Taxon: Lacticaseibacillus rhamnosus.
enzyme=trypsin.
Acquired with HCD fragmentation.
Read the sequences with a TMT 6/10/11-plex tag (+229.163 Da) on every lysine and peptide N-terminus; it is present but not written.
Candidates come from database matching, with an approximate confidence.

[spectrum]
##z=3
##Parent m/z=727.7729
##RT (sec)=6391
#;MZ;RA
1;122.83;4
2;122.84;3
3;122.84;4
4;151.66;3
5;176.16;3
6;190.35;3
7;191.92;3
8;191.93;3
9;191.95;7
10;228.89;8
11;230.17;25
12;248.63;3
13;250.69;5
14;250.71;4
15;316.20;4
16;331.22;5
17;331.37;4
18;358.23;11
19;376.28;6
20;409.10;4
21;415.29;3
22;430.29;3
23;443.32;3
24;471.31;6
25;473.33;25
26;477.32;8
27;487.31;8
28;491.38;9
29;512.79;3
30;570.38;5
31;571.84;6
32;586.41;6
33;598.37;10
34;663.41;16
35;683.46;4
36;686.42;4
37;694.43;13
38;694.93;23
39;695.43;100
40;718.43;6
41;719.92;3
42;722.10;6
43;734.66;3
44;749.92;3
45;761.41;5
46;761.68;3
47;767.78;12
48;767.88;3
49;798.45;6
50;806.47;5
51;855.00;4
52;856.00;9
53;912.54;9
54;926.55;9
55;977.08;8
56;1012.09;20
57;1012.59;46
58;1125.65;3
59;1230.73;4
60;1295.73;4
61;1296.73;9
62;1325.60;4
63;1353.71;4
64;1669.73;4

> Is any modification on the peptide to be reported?
Modifications to report: none.

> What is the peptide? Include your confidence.
QIVLTSDRLPNEIPK
Estimated confidence: 99%
Other contenders: none in contention

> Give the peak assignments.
{"473.33": "y2", "230.17": "cleaved tag", "358.23": "b1", "598.37": "y8^2+", "912.54": "y14^2+", "856.00": "y13^2+", "926.55": "y6", "586.41": "y3", "798.45": "b12^2+", "471.31": "b2", "571.84": "b8^2+", "722.10": "precursor-17^3+", "376.28": "y1", "570.38": "b3", "806.47": "y12^2+", "855.00": "b13^2+", "683.46": "b4", "749.92": "y11^2+", "1125.65": "b8-17", "443.32": "a2"}